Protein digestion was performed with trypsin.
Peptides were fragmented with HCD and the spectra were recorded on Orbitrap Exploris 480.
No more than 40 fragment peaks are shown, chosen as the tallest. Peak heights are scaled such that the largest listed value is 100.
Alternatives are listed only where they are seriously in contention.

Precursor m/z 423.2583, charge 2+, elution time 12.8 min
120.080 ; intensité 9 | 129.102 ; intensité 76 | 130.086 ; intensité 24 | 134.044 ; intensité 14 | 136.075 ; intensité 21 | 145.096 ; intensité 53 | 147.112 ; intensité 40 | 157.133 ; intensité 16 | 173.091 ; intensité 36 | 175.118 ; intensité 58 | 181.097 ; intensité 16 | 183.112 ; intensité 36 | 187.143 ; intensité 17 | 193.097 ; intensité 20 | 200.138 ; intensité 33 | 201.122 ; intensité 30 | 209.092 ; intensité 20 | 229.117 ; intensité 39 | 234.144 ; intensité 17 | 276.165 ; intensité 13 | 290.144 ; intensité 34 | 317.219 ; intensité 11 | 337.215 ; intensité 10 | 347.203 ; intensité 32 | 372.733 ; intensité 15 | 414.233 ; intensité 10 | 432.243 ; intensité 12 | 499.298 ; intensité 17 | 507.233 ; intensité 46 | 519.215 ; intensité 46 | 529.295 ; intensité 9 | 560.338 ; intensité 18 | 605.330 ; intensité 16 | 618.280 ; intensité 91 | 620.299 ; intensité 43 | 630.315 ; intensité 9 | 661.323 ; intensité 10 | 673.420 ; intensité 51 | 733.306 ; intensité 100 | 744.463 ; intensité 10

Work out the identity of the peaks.
mz,ion
129.102,y1-H2O
130.086,y1-NH3
145.096,a2
147.112,y1
173.091,b2
317.219,y3
337.215,y6²⁺
372.733,y7²⁺
414.233,y4-H2O
432.243,y4
529.295,b5
560.338,y5
673.420,y6
744.463,y7

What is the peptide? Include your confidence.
{"TALKDGLK": "99%"}